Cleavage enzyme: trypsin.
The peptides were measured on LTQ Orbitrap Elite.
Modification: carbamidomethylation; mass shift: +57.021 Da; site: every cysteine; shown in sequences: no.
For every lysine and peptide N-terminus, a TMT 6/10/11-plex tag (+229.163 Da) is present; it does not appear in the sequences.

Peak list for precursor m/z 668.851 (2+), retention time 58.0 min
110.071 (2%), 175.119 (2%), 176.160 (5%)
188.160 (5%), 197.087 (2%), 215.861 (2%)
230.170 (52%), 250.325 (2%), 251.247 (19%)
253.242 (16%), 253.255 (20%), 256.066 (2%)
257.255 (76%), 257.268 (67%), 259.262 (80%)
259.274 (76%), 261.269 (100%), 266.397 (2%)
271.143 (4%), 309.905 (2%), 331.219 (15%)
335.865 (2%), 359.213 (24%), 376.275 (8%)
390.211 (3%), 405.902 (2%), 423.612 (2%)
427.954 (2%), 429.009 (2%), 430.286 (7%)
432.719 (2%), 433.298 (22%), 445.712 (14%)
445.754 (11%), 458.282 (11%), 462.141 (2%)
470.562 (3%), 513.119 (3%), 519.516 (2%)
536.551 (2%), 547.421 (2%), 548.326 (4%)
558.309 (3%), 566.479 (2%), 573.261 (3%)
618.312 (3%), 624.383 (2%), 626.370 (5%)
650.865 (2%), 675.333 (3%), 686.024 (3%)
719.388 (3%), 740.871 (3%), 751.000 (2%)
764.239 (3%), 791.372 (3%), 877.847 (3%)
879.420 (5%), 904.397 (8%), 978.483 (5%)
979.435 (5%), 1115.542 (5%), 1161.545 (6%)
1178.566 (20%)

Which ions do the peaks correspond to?
m/z 230.170: cleaved tag
m/z 331.219: a1
m/z 359.213: b1
m/z 376.275: y1
m/z 430.286: a2
m/z 433.298: y2
m/z 458.282: b2
m/z 548.326: y3
m/z 618.312: b3
m/z 675.333: b4
m/z 719.388: y5
m/z 879.420: y6
m/z 904.397: b6
m/z 978.483: y7

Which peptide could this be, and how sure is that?
EVCGNDGK, probability 0.99

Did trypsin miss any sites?
Missed cleavages: none.

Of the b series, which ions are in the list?
b1, b2, b3, b4 and b6.